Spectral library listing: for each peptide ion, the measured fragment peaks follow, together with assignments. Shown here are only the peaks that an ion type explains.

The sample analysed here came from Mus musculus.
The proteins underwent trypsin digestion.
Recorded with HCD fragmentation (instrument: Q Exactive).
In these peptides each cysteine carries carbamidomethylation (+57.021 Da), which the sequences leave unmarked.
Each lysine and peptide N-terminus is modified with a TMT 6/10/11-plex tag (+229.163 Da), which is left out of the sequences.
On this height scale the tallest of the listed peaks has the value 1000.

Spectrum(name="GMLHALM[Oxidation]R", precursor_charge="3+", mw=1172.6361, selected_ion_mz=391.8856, ms2=[(110.072, 1000, "imm. H"), (112.087, 36, "imm. R-NH3"), (158.092, 71, "y1-NH3"), (175.119, 234, "y1"), (209.103, 44, "int. HA"), (230.170, 197, "whole tag"), (258.158, 30, "y2-CH4SO"), (287.191, 82, "b1"), (334.691, 73, "b4^2"), (371.240, 96, "y3-CH4SO"), (390.237, 97, "a2"), (418.232, 285, "b2"), (442.277, 235, "y4-CH4SO"), (503.321, 97, "a3"), (531.316, 245, "b3"), (579.335, 47, "y5-CH4SO")])
Conf.: probable, 95%

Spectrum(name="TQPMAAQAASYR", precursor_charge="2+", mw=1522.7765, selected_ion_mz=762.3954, ms2=[(101.071, 78, "imm. Q"), (112.087, 66, "imm. R-NH3"), (136.076, 223, "imm. Y"), (158.092, 135, "y1-NH3"), (175.119, 457, "y1"), (200.103, 111, "int. AQ"), (230.170, 842, "whole tag"), (271.140, 111, "int. AAQ"), (300.137, 90, "int. PMA"), (303.223, 261, "a1"), (321.155, 145, "y2-NH3"), (331.218, 662, "b1"), (338.182, 84, "y2"), (371.175, 98, "int. PMAA"), (408.188, 78, "y3-NH3"), (425.214, 65, "y3"), (431.282, 250, "a2"), (441.266, 145, "b2-H2O"), (459.276, 614, "b2"), (499.233, 100, "int. PMAAQ"), (567.288, 103, "y5"), (588.285, 71, "y11-H2O^2"), (687.369, 207, "b4"), (695.346, 68, "y6"), (730.414, 77, "a5"), (753.389, 65, "precursor-H2O^2"), (753.883, 91, "precursor-NH3^2"), (758.406, 270, "b5"), (766.383, 120, "y7"), (829.444, 234, "b6"), (837.421, 145, "y8"), (957.501, 150, "b7"), (968.461, 95, "y9"), (1028.540, 130, "b8"), (1048.484, 74, "y10-NH3"), (1065.514, 1000, "y10"), (1099.577, 72, "b9"), (1176.547, 96, "y11-NH3"), (1193.571, 234, "y11")])
Conf.: secure, 99%

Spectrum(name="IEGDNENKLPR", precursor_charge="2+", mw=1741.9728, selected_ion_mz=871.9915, ms2=[(112.087, 73, "imm. R-NH3"), (158.092, 78, "y1-NH3"), (175.119, 378, "y1"), (230.170, 1000, "whole tag"), (272.171, 208, "y2"), (315.259, 239, "a1"), (343.254, 217, "b1"), (472.296, 215, "b2"), (550.324, 216, "y7^2"), (644.344, 241, "b4"), (679.869, 106, "b8^2"), (736.410, 142, "b9^2"), (856.557, 136, "y5"), (862.988, 85, "precursor-H2O^2"), (863.479, 316, "precursor-NH3^2"), (887.429, 82, "b6"), (1099.641, 249, "y7"), (1271.691, 169, "y9"), (1400.734, 229, "y10")])
Conf.: secure, 99%

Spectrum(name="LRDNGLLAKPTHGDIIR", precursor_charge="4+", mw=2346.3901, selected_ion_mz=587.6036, ms2=[(110.071, 489, "imm. H"), (112.087, 75, "imm. R-NH3"), (158.092, 131, "y1-NH3"), (175.119, 668, "y1"), (230.170, 1000, "whole tag"), (307.694, 107, "b3^2"), (343.253, 64, "b1"), (355.700, 98, "y6^2"), (401.286, 285, "y3"), (480.641, 113, "b9^3"), (506.314, 94, "b7^2"), (508.214, 63, "int. PTHGD"), (546.673, 68, "b11^3"), (573.335, 147, "y5"), (583.349, 72, "precursor-NH3^4"), (633.379, 61, "y9^2"), (649.709, 359, "b14^3"), (668.897, 86, "y10^2"), (710.394, 91, "y6"), (720.456, 75, "b9^2"), (725.438, 86, "y11^2"), (881.501, 72, "b6-NH3"), (908.493, 325, "y8")])
Conf.: secure, 98%

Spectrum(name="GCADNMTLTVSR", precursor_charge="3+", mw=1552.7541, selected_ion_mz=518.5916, ms2=[(104.053, 633, "imm. M"), (112.087, 107, "imm. R-NH3"), (158.092, 217, "y1-NH3"), (173.128, 137, "int. TV-CO"), (175.119, 537, "y1"), (187.107, 42, "int. VS"), (187.144, 262, "int. TL-CO"), (197.128, 82, "int. TL-H2O"), (201.123, 81, "int. TV"), (215.139, 156, "int. TL"), (230.077, 80, "int. DN"), (230.170, 230, "whole tag"), (245.124, 341, "y2-NH3"), (262.151, 196, "y2"), (287.191, 101, "b1"), (298.175, 96, "int. TLT-H2O"), (316.186, 56, "int. TLT"), (344.193, 87, "y3-NH3"), (361.219, 257, "y3"), (419.227, 135, "a2"), (444.256, 61, "y4-H2O"), (445.239, 50, "y4-NH3"), (447.222, 555, "b2"), (462.266, 815, "y4"), (490.264, 160, "a3"), (557.340, 85, "y5-H2O"), (575.350, 640, "y5"), (633.285, 884, "b4"), (658.388, 67, "y6-H2O"), (676.398, 618, "y6"), (719.333, 133, "a5"), (729.318, 60, "b5-H2O"), (730.302, 98, "b5-NH3"), (747.328, 1000, "b5"), (789.429, 39, "y7-H2O"), (807.441, 68, "y7"), (850.374, 70, "a6"), (878.367, 76, "b6"), (961.404, 72, "b7-H2O")])
Conf.: secure, 99%